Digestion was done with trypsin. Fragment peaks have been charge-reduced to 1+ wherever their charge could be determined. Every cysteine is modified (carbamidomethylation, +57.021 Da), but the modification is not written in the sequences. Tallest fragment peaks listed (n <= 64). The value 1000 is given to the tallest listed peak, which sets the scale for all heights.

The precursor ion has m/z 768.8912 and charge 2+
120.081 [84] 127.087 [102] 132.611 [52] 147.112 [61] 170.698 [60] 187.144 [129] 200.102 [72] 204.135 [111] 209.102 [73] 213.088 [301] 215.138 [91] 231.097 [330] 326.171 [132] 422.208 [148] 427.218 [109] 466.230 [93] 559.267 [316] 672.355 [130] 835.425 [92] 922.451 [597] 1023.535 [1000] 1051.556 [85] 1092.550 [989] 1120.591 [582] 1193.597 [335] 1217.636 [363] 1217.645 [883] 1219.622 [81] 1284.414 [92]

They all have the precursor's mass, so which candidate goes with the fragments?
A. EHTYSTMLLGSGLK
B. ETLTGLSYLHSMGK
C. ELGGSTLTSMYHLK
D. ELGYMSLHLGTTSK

B, peptide ETLTGLSYLHSMGK.

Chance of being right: 0.99
Fragment annotation:
1092.550 → y10
922.451 → y8
1193.597 → y11
231.097 → b2
559.267 → y5
213.088 → b2-H2O
422.208 → y4
326.171 → b3-H2O
672.355 → y6
187.144 → internal TL-CO
204.135 → y2
427.218 → b4-H2O
835.425 → y7
215.138 → internal TL
147.112 → y1